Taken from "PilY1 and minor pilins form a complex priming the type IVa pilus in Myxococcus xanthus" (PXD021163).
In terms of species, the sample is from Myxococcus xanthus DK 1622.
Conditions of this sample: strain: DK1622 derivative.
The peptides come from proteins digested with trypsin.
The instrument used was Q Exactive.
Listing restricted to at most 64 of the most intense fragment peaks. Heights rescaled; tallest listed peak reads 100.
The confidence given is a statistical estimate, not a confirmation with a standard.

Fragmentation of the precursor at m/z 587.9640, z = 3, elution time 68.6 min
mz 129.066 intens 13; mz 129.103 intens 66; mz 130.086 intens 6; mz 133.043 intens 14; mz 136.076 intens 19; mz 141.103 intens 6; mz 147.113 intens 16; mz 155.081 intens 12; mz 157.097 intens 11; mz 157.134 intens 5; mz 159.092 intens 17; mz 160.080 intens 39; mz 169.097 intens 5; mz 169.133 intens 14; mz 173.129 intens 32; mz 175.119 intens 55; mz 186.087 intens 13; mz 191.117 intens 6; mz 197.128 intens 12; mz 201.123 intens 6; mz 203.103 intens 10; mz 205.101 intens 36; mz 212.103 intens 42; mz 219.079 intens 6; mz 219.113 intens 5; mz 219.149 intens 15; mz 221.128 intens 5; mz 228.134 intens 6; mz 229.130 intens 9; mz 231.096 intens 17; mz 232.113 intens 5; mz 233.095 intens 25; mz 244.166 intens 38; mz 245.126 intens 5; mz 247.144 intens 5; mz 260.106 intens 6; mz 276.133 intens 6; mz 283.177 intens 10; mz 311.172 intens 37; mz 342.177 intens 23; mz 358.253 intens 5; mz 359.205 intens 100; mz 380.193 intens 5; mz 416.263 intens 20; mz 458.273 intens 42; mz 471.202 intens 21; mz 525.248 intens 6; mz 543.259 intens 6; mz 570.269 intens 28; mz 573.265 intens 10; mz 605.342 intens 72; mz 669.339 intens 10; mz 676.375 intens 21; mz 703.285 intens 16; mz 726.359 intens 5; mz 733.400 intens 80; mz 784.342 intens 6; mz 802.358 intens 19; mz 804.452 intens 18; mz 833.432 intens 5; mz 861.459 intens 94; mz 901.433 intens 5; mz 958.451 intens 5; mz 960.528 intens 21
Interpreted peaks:
y1+ +R 175.119
y3+ +PS 359.205
y4+ +V 458.273
y5+ +F 605.342
y6+ +A 676.375
y7+ +G 733.400
y9+ +GA 861.459
y10+ +V 960.528
b2+ +MT 233.095
b5+ +PNV 543.259
b6+ +C(cam) 703.285
b7+ +V 802.358
b8+ +V 901.433
b9+ +G 958.451
y2-NH3+ 245.126
y3-NH3+ 342.177
y4-NH3++ 221.128
b5-H2O+ 525.248
b7-H2O+ 784.342
a2+ 205.101
int. GA 129.066
int. VG-CO 129.103
int. VG 157.097
int. VP-CO 169.133
int. GAG 186.087
int. AF-CO 191.117
int. VP 197.128
int. PN 212.103
int. AF 219.113
int. FV-CO 219.149
int. VGA 228.134
int. VC(cam)-CO 232.113
int. FV 247.144
int. VC(cam) 260.106
int. GAF 276.133
int. PNV 311.172
int. PNVC(cam) 471.202
int. PNVC(cam)V 570.269
int. PNVC(cam)VV 669.339
immonium C(cam) 133.043
Likeliest peptide: MTPNVC(cam)VVGAGAFVPSR
Reliability: 99%
Other contenders: none close
PTMs: carbamidomethylation on C6 | Formula: C76H124N22O22S2 | Calculated monoisotopic mass: 1760.8702 Da | Backbone bonds with an ion: 12 of 16 | Protein match: Beta-ketoacyl-acyl carrier protein synthase (MXAN_7353, Q1CVW2) | Organism: Myxococcus xanthus | Measured neutral mass: 1760.870 Da